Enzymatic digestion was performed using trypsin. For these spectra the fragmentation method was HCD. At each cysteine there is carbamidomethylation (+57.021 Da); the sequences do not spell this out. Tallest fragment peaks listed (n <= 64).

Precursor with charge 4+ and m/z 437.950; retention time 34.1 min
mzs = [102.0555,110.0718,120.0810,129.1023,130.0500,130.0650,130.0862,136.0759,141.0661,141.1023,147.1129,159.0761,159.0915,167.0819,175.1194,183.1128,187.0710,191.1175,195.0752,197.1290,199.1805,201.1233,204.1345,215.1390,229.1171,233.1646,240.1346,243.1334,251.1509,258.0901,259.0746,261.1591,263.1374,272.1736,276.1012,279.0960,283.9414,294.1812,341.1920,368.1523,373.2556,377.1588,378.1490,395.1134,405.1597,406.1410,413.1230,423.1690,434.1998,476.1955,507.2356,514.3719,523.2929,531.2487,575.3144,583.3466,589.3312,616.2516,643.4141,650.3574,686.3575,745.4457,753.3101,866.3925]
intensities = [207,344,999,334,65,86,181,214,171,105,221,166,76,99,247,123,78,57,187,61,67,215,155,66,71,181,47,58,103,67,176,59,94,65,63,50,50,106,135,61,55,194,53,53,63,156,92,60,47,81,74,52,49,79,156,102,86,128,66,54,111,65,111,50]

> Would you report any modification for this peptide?
Yes, namely oxidation on M2.

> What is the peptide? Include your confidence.
QM(+15.99)FAELFLHCDHGK, fairly high

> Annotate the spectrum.
102.0555: immonium E, 110.0718: immonium H, 120.0810: immonium F, 129.1023: y1-H2O, 130.0862: y1-NH3, 147.1129: y1, 204.1345: y2, 215.1390: internal EL-CO, 233.1646: internal LF-CO, 243.1334: internal EL, 251.1509: internal LH, 258.0901: b2-H2O, 259.0746: b2-NH3, 261.1591: internal LF, 276.1012: b2, 341.1920: y3, 368.1523: y6-H2O++, 377.1588: y6++, 405.1597: b3-H2O, 406.1410: b3-NH3, 413.1230: internal HCD, 423.1690: b3, 476.1955: b4-H2O, 507.2356: y8++, 616.2516: y5, 753.3101: y6, 866.3925: y7

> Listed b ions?
b2 and b3.

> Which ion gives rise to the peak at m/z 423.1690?
m/z: 423.1690 | Ion: b3 | Description: the first 3 residues (QMF), charge 1+